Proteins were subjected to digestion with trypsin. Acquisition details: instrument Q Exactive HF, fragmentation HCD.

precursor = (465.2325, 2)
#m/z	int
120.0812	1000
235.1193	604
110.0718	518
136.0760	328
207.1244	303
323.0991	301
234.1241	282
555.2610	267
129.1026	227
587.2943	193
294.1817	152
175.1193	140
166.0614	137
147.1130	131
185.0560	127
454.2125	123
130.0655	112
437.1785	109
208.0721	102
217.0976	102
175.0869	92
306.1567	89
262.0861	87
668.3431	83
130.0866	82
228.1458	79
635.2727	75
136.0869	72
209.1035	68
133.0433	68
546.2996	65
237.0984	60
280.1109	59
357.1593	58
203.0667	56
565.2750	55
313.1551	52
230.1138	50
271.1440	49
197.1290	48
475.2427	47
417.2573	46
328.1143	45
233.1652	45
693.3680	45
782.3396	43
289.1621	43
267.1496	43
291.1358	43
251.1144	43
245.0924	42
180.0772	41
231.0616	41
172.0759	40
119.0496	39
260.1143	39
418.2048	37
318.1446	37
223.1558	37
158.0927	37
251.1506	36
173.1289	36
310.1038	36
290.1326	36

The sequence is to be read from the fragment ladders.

The precursor ion at m/z 465.2325 carries charge 2+, so its neutral mass is 928.450 Da.

y-ion series, C-terminus onward, starting at 19.018 (water plus a proton):
y1 147.1130: +128.0952 = K
y2 294.1817: +147.0687 = F
y3 454.2125: +160.0308 = C(+57.02)
y4 555.2610: +101.0485 = T
y5 668.3431: +113.0821 = L/I
From the last y ion to the whole peptide (MH+): 261.11 = a mass that would fit F + N

Sequence with mass gaps: [gap 261.11]LTC[Carbamidomethyl]FK. Any L could be I.

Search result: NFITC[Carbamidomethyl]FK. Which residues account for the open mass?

- NF: calculated 261.111, observed 261.11
Its calculated mass is 928.448 Da, and the precursor gives 928.450.

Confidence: secure, 99%
Annotation: y1 (147.1130), y2 (294.1817), y3 (454.2125), y4 (555.2610), y5 (668.3431), y1-H2O (129.1026), y1-NH3 (130.0866), b2-NH3 (245.0924), a2 (234.1241), imm. F (120.0812), imm. C(cam) (133.0433)